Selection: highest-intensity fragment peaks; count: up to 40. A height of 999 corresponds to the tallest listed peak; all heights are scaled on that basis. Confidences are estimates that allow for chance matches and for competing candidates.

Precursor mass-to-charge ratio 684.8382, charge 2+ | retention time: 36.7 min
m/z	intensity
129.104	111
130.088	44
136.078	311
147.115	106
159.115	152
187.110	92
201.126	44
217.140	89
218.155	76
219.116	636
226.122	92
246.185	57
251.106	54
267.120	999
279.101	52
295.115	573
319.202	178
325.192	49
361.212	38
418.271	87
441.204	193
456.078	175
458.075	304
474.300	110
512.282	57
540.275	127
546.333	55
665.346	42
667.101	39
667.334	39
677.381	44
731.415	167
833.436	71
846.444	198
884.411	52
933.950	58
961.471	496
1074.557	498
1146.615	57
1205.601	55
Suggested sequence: YMIDDGQQVTAK
Chance of being right: 99%
Calculated monoisotopic mass: 1367.6391 Da
Mass error: +16.6 ppm
Share of listed intensity explained: 60%
Source protein: Glucokinase (RAK27_06255, A0AAW9JSJ6)
Position in protein: 212-223
Observed mass: 1367.662 Da
Order taken from the database: G6-Q7
Peaks accounted for: 267.12 is a2; 295.12 is b2; 1074.56 is y10; 961.47 is y9; 136.08 is Y immonium; 846.44 is y8; 319.20 is y3; 731.42 is y7; 129.10 is y1-H2O; 147.12 is y1; 418.27 is y4; 218.16 is y2; 546.33 is y5; 1205.60 is y11; 130.09 is y1-NH3; 201.13 is y2-NH3

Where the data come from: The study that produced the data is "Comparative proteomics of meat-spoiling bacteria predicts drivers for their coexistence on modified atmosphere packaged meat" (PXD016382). Sample conditions: material: bacterial cells; medium: meat simulation medium; time: exponential growth phase. Cleaved with trypsin. Instrument used: Q Exactive HF-X. Fragmentation used: HCD.